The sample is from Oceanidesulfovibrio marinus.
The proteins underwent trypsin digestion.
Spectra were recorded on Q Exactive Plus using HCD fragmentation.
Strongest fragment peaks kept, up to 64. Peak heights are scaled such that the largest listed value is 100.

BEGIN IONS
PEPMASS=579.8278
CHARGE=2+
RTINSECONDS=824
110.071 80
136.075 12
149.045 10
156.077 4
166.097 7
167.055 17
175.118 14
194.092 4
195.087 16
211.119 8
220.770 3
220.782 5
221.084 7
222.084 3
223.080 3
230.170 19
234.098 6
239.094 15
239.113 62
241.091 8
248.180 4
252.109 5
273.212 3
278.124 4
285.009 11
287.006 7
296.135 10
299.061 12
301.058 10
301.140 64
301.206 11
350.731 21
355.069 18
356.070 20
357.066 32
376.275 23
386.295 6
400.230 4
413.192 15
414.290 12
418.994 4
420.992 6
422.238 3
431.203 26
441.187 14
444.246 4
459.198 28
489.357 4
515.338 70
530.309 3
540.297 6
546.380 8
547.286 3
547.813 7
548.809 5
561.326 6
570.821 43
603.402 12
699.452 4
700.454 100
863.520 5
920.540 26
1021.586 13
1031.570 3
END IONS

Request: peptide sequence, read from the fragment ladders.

A precursor at m/z 579.8278 with charge 2+ means a neutral mass of 1157.641 Da.

Take water plus a proton (19.018) as the start and read the y series from the C-terminus:
y1 376.275: +357.257 = K(+229.16)
y2 489.357: +113.082 = L/I
y3 546.380: +57.023 = G
y4 603.402: +57.022 = G
y5 700.454: +97.052 = P
y6 863.520: +163.066 = Y
y7 920.540: +57.020 = G
y8 1021.586: +101.046 = T
Subtract the last y ion from the whole peptide (MH+): 137.06 = H

b ions, from the N-terminus, starting at a proton (1.007):
b2 239.113: +238.106 = a gap consistent with H + T
b3 296.135: +57.022 = G
b4 459.198: +163.063 = Y

The peptide comes out as HTGYPGGIK[+229.1629], calculated mass 1157.640 Da. The steps do not tell L from I, so the letters chosen there are not shown by the ladders.

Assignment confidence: confident, 99%
Labelled peaks: 110.07 imm. H | 136.08 imm. Y | 211.12 a2 | 230.17 cleaved tag | 239.11 b2 | 278.12 b3-18 | 296.14 b3 | 350.73 y5^2 | 376.28 y1 | 431.20 a4 | 441.19 b4-18 | 459.20 b4 | 489.36 y2 | 546.38 y3 | 570.82 parent-18^2 | 603.40 y4 | 700.45 y5 | 863.52 y6 | 920.54 y7 | 1021.59 y8